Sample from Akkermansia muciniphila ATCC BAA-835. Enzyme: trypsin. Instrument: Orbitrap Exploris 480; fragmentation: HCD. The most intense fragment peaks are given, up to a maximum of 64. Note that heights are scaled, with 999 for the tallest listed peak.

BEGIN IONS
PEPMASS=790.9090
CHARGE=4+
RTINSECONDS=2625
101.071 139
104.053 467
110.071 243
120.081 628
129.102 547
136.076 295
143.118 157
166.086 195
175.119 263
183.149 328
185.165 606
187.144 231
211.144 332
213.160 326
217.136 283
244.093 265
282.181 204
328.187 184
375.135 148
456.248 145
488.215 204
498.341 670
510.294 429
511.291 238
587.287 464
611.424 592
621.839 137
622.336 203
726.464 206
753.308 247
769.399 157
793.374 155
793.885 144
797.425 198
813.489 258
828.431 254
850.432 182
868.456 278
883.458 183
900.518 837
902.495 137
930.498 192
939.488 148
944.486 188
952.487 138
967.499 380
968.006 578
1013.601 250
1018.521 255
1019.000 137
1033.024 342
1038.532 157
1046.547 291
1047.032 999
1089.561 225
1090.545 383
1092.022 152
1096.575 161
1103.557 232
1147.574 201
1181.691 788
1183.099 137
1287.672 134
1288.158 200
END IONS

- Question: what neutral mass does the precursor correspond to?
  Take the m/z, subtract 1.00728, multiply what remains by 4, and you get 3159.607 Da.

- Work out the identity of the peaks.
  101.071 → immonium Q
104.053 → immonium M
110.071 → immonium H
175.119 → y1
183.149 → int. PL-CO
185.165 → a2
211.144 → int. PL
213.160 → b2
244.093 → int. DAG
282.181 → int. PLA
328.187 → b3
375.135 → int. DAGM
456.248 → b5
498.341 → y4
510.294 → int. PLALD
587.287 → b6
611.424 → y5
797.425 → b8
813.489 → y7
868.456 → b9
900.518 → y8
967.499 → y18++
968.006 → y18++ iso1
1013.601 → y9
1033.024 → y19++
1090.545 → y20++
1096.575 → b11
1181.691 → y11
1287.672 → y24++

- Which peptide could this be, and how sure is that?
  {"LVDAGMPLALDMGSDVEHQPAISSDLPIIR": "99%"}

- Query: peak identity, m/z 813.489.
  m/z 813.489 represents y7, namely the last 7 residues (SDLPIIR), charge 1+.

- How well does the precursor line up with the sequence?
  The expected m/z is 790.9059, making the error +3.9 ppm.

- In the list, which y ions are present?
  y1, y4, y5, y7, y8, y9, y11, y18, y19, y20 and y24.

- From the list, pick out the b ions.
  b2, b3, b5, b6, b8, b9 and b11.